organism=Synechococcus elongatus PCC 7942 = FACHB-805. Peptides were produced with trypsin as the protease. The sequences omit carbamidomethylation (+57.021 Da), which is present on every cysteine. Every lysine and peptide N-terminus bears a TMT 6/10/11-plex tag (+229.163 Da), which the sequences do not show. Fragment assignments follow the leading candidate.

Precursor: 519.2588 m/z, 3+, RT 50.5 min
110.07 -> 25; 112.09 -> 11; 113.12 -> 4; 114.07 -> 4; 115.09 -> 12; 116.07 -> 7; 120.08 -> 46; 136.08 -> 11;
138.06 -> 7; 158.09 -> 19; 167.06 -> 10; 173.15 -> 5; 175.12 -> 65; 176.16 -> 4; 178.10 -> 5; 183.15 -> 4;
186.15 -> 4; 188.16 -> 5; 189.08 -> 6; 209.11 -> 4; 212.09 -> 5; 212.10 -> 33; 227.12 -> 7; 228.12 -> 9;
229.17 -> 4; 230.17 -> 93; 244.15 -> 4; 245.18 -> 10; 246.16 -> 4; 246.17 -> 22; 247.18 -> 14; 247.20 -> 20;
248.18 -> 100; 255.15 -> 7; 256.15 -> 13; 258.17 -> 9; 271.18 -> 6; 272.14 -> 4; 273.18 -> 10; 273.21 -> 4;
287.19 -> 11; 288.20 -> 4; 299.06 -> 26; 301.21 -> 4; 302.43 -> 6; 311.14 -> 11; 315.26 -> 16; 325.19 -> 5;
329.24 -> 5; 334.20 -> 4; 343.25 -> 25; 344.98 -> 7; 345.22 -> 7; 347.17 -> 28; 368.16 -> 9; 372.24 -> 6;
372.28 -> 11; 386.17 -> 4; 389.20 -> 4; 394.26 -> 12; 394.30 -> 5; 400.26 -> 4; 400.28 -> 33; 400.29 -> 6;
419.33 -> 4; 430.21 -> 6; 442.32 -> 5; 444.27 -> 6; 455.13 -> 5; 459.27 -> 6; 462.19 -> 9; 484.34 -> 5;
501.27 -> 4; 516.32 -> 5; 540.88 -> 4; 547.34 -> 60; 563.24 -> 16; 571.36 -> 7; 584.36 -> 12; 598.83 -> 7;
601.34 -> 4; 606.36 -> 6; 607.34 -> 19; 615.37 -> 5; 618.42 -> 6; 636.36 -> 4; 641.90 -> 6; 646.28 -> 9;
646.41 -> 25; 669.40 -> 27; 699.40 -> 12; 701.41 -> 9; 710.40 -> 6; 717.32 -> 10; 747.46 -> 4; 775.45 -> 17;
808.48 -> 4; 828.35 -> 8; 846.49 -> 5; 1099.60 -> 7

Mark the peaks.
mz,ion
112.09,immonium R-NH3
120.08,immonium F
158.09,y1-NH3
175.12,y1
230.17,whole tag
287.19,b1
347.17,y3
372.28,a2
386.17,y10+++
400.28,b2
462.19,y4
547.34,b3
563.24,y5
618.42,a4
646.28,y6-CH4SO
646.41,b4
717.32,y7-CH4SO
747.46,a5
775.45,b5
846.49,b6

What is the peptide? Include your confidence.
* GLFVEAM[Oxidation]TDGDR (prob. 99%)
Looks chimeric with: IPSGFRPINVAR, charge 3, m/z 519.31; its peaks: y2 246.16, y3 345.22, y4 459.27, b4 584.36, y6 669.40